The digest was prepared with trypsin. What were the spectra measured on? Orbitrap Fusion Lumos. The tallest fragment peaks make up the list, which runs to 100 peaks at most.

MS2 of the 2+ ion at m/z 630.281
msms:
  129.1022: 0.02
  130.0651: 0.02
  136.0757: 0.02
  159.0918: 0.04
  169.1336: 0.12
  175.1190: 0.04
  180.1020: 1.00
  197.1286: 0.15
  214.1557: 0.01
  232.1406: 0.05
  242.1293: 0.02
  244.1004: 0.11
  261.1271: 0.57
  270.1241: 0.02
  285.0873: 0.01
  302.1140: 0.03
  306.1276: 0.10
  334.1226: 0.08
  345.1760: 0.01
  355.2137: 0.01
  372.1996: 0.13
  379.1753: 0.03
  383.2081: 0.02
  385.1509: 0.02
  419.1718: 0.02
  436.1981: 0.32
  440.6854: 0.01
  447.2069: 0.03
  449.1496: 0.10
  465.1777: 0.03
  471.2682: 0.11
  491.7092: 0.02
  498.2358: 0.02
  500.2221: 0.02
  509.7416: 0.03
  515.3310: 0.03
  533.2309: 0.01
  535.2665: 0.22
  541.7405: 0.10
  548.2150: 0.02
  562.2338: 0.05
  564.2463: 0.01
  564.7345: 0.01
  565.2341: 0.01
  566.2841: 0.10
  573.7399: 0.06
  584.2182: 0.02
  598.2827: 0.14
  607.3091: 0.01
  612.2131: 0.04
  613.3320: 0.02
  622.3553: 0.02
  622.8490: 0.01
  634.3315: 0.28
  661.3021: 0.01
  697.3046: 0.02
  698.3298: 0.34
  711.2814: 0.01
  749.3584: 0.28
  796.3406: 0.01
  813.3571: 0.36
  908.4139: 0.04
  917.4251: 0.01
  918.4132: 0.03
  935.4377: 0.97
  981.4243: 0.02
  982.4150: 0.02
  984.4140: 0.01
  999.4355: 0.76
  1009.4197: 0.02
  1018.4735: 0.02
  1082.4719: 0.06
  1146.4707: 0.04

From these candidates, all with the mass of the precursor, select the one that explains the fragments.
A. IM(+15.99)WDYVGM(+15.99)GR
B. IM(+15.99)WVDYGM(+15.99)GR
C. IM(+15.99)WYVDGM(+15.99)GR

(A)

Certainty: 99%
Fragment ions:
ion	m/z
y8-CH4SO	935.44
y8	999.44
b2	261.13
y7	813.36
y6	698.33
y4	436.20
y6-CH4SO	634.33
y7-CH4SO	749.36
y5	535.27
b2-CH4SO	197.13
precursor-CH4SO^2+	598.28
y4-CH4SO	372.20
y5-CH4SO	471.27
y9-CH4SO^2+	541.74
int M(+15.99)W-CO	306.13
int M(+15.99)WD	449.15
int M(+15.99)W	334.12
y9^2+	573.74
y9-CH4SO	1082.47
y2	232.14
b4	562.23
W immonium	159.09
y9	1146.47
y1	175.12
int M(+15.99)WDY	612.21
int WD	302.11
int WDY	465.18
b3	447.21
y3	379.18
y8-NH3^2+	491.71
Y immonium	136.08
b4-CH4SO	498.24
y8-H2O	981.42
b3-CH4SO	383.21
y8^2+	500.22
y8-NH3	982.42
y4-NH3	419.17
y9-H2O^2+ M+1	565.23
b5-CH4SO	661.30
y9-H2O^2+	564.73
int WDYV	564.25